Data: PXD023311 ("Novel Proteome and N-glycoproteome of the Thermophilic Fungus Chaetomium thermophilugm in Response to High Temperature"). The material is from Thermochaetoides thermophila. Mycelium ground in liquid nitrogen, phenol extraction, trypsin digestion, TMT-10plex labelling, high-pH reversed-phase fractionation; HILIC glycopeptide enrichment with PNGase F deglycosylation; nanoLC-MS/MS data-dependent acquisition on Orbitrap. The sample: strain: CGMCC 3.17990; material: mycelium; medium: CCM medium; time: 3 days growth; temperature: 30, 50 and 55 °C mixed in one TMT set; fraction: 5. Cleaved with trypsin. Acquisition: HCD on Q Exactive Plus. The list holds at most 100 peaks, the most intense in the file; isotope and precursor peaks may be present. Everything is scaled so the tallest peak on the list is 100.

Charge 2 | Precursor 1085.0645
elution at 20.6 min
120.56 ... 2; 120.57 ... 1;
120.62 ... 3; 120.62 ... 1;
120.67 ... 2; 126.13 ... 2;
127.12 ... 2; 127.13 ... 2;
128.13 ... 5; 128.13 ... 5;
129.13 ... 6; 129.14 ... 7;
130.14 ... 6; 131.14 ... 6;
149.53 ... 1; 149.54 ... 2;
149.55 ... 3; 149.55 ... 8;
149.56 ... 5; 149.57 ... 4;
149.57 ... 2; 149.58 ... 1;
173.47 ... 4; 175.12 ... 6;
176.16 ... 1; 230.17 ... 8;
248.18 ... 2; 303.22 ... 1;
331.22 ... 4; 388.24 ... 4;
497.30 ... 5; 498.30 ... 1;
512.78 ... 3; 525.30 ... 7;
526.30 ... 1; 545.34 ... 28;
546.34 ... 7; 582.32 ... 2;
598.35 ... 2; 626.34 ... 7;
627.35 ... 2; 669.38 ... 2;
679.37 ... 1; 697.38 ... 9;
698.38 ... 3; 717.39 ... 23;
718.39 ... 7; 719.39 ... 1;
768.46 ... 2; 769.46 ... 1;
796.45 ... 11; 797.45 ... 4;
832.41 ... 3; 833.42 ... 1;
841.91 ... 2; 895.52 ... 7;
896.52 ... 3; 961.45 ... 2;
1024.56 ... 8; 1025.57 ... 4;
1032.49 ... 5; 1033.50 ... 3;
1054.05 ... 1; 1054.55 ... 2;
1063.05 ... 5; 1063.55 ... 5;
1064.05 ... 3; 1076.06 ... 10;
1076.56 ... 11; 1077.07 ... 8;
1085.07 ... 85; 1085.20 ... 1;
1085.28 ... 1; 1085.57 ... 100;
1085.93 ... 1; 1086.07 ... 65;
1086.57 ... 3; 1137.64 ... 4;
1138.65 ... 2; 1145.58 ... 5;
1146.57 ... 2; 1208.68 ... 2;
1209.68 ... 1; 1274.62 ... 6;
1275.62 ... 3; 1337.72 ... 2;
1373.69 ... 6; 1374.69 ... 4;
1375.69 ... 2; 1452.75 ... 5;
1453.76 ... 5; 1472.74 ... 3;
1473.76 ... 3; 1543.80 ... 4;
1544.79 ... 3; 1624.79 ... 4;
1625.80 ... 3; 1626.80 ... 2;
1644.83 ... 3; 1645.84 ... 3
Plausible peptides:
1. [TMT6plex]-TGHTAVVEIAEDGDGLTVR (0.99)
Mods: a TMT 6/10/11-plex tag on the N-terminus; Formula: C89[13C]4H154N25[15N]O33; Calculated mass: 2168.1276 Da; Source protein: Putative heat shock protein (CTHT_0058070, G0SCQ6); Protein's organism: Chaetomium thermophilum; Neutral mass: 2168.114 Da; Stretches of unproven order: G13-D14, G15-V18
Explained peaks: prec++ isotope = 1085.57, prec++ = 1085.07, prec++ 2nd isotope = 1086.07, y5 = 545.34, y7 = 717.39, prec-H2O++ isotope = 1076.56, b6 = 796.45, prec-H2O++ = 1076.06, b5 = 697.38, b8 = 1024.56, prec-H2O++ 2nd isotope = 1077.07, tag ion = 230.17, y5 isotope = 546.34, b3 = 525.30, b7 = 895.52, reporter = 129.14, y7 isotope = 718.39, b4 = 626.34, y13 = 1373.69, y1 = 175.12, reporter = 129.13, reporter = 131.14, reporter = 130.14, y12 = 1274.62, reporter = 128.13, b12 = 1452.75, reporter = 128.13, b12 isotope = 1453.76, y10 = 1032.49, a3 = 497.30, y11 = 1145.58, b9 = 1137.64, y13 isotope = 1374.69, b2 = 388.24, b14 = 1624.79, y15 = 1543.80, b8 isotope = 1025.57, b6 isotope = 797.45, b1 = 331.22, y12 isotope = 1275.62, y14 = 1472.74, b14 isotope = 1625.80, b5 isotope = 698.38, y8 = 832.41, b7 isotope = 896.52, y14 isotope = 1473.76, y16 = 1644.83, prec++ 3rd isotope = 1086.57, y15 isotope = 1544.79, y16 isotope = 1645.84, y10 isotope = 1033.50, a4 = 598.35, a6 = 768.46, y9 = 961.45, reporter = 127.13, reporter = 126.13, y11 isotope = 1146.57, b9 isotope = 1138.65, a5 = 669.38, b10 = 1208.68, b4 isotope = 627.35, reporter = 127.12, y13 2nd isotope = 1375.69, b11 = 1337.72, b14 2nd isotope = 1626.80, y7 2nd isotope = 719.39, a6 isotope = 769.46, b5-H2O = 679.37, b10 isotope = 1209.68, a1 = 303.22, a3 isotope = 498.30, y8 isotope = 833.42, b3 isotope = 526.30